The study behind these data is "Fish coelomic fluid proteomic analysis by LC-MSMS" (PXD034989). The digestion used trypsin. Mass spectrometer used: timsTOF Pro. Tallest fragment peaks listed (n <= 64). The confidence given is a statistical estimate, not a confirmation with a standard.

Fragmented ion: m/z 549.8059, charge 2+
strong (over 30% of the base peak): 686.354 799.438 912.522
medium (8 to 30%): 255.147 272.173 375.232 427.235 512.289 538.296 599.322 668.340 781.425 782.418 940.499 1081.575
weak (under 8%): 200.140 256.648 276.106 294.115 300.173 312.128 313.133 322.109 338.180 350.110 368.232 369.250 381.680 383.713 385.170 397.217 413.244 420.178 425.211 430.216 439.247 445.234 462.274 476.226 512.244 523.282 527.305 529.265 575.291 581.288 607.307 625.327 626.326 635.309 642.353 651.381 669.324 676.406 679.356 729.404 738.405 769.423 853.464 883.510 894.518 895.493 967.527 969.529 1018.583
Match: WLISSHISR (0.99)
Mods: none | Calculated mass: 1097.5982 Da | Error: -0.8 ppm | Bonds covered: 6 of 8 | Neutral mass: 1097.597 Da | Residues the ladder does not order: I7-R9
Assigned peaks: 686.354 (y6), 799.438 (y7), 912.522 (y8), 599.322 (y5), 272.173 (a2), 375.232 (y3), 668.340 (y6-H2O), 512.289 (y4), 781.425 (y7-H2O), 782.418 (y7-NH3), 425.211 (internal ISSH), 300.173 (b2), 669.324 (y6-NH3), 895.493 (y8-NH3), 256.648 (y4 2+), 312.128 (internal SSH), 894.518 (y8-H2O), 338.180 (internal SHI)